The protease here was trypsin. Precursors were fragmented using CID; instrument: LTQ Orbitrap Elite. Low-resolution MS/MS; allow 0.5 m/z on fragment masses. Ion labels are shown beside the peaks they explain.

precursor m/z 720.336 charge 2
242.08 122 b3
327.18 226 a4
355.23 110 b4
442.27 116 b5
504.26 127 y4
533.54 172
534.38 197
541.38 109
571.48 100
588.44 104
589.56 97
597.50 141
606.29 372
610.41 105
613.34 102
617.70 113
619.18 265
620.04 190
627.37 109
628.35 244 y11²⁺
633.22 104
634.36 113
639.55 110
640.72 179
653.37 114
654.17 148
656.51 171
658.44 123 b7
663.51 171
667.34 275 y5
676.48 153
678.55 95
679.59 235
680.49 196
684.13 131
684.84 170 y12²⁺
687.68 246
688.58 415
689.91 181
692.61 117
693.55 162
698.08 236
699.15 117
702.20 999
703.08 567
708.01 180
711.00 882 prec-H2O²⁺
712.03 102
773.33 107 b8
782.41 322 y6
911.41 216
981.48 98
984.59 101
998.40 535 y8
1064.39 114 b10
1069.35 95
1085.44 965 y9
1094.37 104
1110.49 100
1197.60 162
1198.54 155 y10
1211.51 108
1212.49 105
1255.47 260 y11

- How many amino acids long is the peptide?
  Residue count: 13.

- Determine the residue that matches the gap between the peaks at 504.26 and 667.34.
  Gap 163.08: tyrosine (Y), residue mass 163.06.

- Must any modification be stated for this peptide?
  None.

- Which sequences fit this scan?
  1. ALGLSTDDYQNDK - 99%

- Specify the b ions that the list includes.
  b3, b4, b5, b7, b8 and b10.

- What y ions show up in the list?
  y4, y5, y6, y8, y9, y10, y11 and y12.